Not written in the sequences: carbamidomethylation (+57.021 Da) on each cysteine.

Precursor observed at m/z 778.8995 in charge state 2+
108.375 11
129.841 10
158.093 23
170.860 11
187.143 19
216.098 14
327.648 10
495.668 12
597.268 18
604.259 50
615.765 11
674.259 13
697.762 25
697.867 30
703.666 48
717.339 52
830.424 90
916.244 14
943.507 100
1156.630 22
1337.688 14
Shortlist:
1. NANTNVIILSSN[-17.0265]GEK (0.35)
Neutral mass: 1555.784 Da
Peak annotations: a2 (158.093) | internal NT (216.098) | b6-NH3 (597.268) | y6 (604.259) | y7 (717.339) | y8 (830.424) | y9 (943.507) | y11 (1156.630)

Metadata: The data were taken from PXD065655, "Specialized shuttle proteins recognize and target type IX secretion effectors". The sample was prepared from Flavobacterium johnsoniae. Conditions of this sample: strain: CJ1827 (streptomycin-resistant derivative of ATCC 17061); material: cell lysate; medium: Casitone Yeast Extract (CYE); extract: anti-GFP co-immunoprecipitation after DSSO cross-linking. Proteins were digested with trypsin. Source instrument: Q Exactive Plus. Fragment peaks have been charge-reduced to 1+ wherever their charge could be determined.